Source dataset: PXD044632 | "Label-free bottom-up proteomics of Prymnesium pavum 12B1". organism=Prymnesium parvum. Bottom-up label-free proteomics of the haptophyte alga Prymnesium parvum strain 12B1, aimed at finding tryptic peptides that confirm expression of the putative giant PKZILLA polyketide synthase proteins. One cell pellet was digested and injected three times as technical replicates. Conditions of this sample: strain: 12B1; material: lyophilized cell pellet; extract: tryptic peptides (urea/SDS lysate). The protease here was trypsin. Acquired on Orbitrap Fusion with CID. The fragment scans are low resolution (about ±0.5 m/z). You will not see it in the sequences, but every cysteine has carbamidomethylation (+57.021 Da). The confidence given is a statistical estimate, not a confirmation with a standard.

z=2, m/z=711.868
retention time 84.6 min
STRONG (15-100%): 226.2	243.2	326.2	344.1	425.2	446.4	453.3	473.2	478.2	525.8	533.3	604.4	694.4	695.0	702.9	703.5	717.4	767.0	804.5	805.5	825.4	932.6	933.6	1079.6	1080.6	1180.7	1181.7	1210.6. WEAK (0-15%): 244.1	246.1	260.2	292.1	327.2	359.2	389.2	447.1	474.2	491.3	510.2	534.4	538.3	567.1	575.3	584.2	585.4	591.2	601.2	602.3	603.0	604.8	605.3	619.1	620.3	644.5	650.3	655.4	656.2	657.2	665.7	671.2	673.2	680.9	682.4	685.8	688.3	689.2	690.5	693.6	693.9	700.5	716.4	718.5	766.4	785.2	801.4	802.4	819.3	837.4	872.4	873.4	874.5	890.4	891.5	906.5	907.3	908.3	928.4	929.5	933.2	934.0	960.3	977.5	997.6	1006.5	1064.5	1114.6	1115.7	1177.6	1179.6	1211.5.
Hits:
1) NQTFQSLASSIAR | firm
PTMs: none
Molecular formula: C60H99N19O21
Explained intensity: 51%
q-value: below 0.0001
Taxon: Prymnesium parvum
Labelled peaks: 246.1 is y2 | 359.2 is y3 | 446.4 is y4 | 533.3 is y5 | 604.4 is y6 | 717.4 is y7 | 804.5 is y8 | 932.6 is y9 | 1079.6 is y10 | 1180.7 is y11 | 243.2 is b2 | 344.1 is b3 | 491.3 is b4 | 819.3 is b7 | 890.4 is b8 | 977.5 is b9 | 1064.5 is b10 | 1177.6 is b11 | 226.2 is b2-NH3 | 326.2 is b3-H2O | 473.2 is b4-H2O | 602.3 is b5-NH3 | 688.3 is b6-H2O | 801.4 is b7-H2O | 802.4 is b7-NH3 | 872.4 is b8-H2O | 873.4 is b8-NH3 | 702.9 is prec-H2O 2+ | 534.4 is y5 isotope | 718.5 is y7 isotope | 805.5 is y8 isotope | 874.5 is b8-NH3 isotope | 891.5 is b8 isotope | 1080.6 is y10 isotope | 1181.7 is y11 isotope